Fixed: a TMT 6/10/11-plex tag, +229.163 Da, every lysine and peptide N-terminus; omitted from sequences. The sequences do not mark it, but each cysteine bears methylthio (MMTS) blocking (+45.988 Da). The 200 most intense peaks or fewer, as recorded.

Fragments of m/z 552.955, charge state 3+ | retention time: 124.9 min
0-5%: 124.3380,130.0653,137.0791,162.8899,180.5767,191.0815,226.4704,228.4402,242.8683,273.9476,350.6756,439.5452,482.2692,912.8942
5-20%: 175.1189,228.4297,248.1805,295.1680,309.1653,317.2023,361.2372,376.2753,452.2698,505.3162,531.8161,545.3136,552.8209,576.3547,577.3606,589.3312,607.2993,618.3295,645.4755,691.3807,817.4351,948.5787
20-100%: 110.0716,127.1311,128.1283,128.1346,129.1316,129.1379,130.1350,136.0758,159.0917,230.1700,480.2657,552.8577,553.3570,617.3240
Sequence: SYHYWDAEK
Probability: 99%
PTMs: only the fixed ones
Theoretical neutral mass: 1655.8350 Da
Share of listed intensity explained: 77%
Protein: Aspartate aminotransferase (GOT1, A0A5F9CJY4)
Location: 187-195
Order not fixed by the main ion series: Y4-W5
Peaks accounted for: imm. H = 110.0716; reporter ion = 127.1311; reporter ion = 128.1283; reporter ion = 128.1346; reporter ion = 129.1316; reporter ion = 129.1379; reporter ion = 130.1350; imm. Y = 136.0758; imm. Y M+1 = 137.0791; imm. W = 159.0917; intact tag = 230.1700; b3++ = 309.1653; b1 = 317.2023; y1 = 376.2753; a2 = 452.2698; b2 = 480.2657; y2 = 505.3162; y3 = 576.3547; y3 M+1 = 577.3606; a3 = 589.3312; b3 = 617.3240; b3 M+1 = 618.3295; y4 = 691.3807

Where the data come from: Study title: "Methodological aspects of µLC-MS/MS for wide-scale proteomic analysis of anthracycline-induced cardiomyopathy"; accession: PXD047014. Organism: Oryctolagus cuniculus. Protease: trypsin. Data were collected with HCD fragmentation on Q Exactive.